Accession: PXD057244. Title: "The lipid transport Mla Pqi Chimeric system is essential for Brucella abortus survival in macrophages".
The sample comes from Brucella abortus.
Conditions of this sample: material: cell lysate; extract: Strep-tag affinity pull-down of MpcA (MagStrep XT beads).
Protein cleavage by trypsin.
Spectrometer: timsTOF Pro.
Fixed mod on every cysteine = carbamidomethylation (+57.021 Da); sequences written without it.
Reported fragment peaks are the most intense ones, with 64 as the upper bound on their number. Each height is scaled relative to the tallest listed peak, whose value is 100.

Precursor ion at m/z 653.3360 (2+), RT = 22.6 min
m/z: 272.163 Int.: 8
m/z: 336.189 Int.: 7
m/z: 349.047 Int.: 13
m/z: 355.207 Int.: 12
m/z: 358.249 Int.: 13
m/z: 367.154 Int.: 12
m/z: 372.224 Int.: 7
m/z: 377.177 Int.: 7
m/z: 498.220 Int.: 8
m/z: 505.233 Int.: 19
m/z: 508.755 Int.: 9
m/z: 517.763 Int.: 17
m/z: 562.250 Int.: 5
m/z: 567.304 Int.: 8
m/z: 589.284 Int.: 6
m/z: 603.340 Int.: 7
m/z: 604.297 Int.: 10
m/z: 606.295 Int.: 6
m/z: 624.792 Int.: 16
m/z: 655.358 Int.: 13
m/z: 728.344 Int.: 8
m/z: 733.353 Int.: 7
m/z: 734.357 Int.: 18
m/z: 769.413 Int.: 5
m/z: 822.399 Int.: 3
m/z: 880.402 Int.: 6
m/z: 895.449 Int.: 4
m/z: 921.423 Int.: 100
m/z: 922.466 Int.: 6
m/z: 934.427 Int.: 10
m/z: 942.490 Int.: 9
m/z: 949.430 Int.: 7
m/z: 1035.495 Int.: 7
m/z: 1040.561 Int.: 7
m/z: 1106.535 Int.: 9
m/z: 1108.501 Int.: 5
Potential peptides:
  LSALTSEVQSDR [99%]
PTMs: none
Formula: C53H92N16O22
Mass error: +0.2 ppm
Intensity explained: 42%
Source protein: Chromosome partition protein Smc (smc, Q57EM4)
Residues: 748-759
Organism: Brucella abortus
Stretches of unproven order: L1-A3, T5-S6, S10-R12
Fragment annotation:
m/z: 272.163 Int.: 8 b3
m/z: 336.189 Int.: 7 n/a
m/z: 349.047 Int.: 13 n/a
m/z: 355.207 Int.: 12 n/a
m/z: 358.249 Int.: 13 n/a
m/z: 367.154 Int.: 12 n/a
m/z: 372.224 Int.: 7 n/a
m/z: 377.177 Int.: 7 y3
m/z: 498.220 Int.: 8 n/a
m/z: 505.233 Int.: 19 y4
m/z: 508.755 Int.: 9 y9-H2O(2+)
m/z: 517.763 Int.: 17 y9(2+)
m/z: 562.250 Int.: 5 n/a
m/z: 567.304 Int.: 8 n/a
m/z: 589.284 Int.: 6 n/a
m/z: 603.340 Int.: 7 n/a
m/z: 604.297 Int.: 10 y5
m/z: 606.295 Int.: 6 n/a
m/z: 624.792 Int.: 16 n/a
m/z: 655.358 Int.: 13 n/a
m/z: 728.344 Int.: 8 n/a
m/z: 733.353 Int.: 7 y6
m/z: 734.357 Int.: 18 n/a
m/z: 769.413 Int.: 5 n/a
m/z: 822.399 Int.: 3 n/a
m/z: 880.402 Int.: 6 n/a
m/z: 895.449 Int.: 4 n/a
m/z: 921.423 Int.: 100 y8
m/z: 922.466 Int.: 6 n/a
m/z: 934.427 Int.: 10 n/a
m/z: 942.490 Int.: 9 n/a
m/z: 949.430 Int.: 7 n/a
m/z: 1035.495 Int.: 7 n/a
m/z: 1040.561 Int.: 7 n/a
m/z: 1106.535 Int.: 9 n/a
m/z: 1108.501 Int.: 5 n/a